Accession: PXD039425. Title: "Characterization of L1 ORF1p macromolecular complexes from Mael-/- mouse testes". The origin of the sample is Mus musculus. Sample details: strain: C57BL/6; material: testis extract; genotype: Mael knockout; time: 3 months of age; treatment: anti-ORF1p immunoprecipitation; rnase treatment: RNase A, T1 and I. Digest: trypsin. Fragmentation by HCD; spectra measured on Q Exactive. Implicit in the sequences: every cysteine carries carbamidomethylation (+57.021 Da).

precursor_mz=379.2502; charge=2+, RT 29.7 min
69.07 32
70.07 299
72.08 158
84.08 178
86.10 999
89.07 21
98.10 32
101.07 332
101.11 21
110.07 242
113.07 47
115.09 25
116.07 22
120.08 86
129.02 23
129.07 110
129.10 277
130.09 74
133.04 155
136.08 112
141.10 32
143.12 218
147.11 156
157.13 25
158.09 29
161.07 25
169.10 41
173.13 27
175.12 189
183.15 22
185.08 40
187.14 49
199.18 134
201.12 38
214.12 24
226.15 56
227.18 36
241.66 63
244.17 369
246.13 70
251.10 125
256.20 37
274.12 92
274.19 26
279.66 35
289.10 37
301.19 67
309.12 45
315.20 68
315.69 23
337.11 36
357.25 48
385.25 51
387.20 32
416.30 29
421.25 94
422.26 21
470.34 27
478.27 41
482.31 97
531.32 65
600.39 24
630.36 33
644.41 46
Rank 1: LLVGTVR
Reliability: very low
Other candidates: LIGAQKK (very low)
The fragments do not clearly separate these candidates.
Measured neutral mass: 756.486 Da
Peak identities for the first candidate:
m/z 72.08: immonium V
m/z 86.10: immonium L/I
m/z 158.09: y_1-NH3
m/z 175.12: y_1
m/z 199.18: a_2
m/z 227.18: b_2
m/z 274.19: y_2
m/z 531.32: y_5
m/z 644.41: y_6